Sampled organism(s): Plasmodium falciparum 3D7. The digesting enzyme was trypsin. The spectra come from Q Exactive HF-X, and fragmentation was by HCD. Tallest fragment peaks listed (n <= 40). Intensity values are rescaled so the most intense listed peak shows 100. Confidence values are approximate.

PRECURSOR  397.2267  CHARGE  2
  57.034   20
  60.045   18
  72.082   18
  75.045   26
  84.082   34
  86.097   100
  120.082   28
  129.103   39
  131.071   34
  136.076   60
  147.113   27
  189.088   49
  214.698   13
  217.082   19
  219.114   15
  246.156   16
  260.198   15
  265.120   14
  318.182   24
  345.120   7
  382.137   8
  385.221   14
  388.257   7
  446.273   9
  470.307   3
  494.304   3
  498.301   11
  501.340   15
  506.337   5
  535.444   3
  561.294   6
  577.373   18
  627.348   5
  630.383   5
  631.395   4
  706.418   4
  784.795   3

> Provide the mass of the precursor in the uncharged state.
792.439 Da [(m/z − 1.00728) × 2].

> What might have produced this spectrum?
#1 SEAFVIK [probable, 90%]
#2 SEAFVLK [unlikely, 10%]

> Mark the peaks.
60.045: a1+, 72.082: Imm-V, 84.082: Imm-K-NH3, 86.097: Imm-L/I, 120.082: Imm-F, 129.103: y1-H2O+, 147.113: y1+, 189.088: a2+, 217.082: b2+, 219.114: internal AF, 260.198: y2+, 318.182: internal AFV, 506.337: y4+, 577.373: y5+, 706.418: y6+

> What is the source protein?
Uncharacterized protein (PF3D7_1105300, Q8IIU9), residues 149 to 155; it is shared, with other genes numbering 1.

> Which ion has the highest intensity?
m/z 86.097 represents Imm-L/I, namely the immonium ion of leucine or isoleucine.

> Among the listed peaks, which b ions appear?
b2.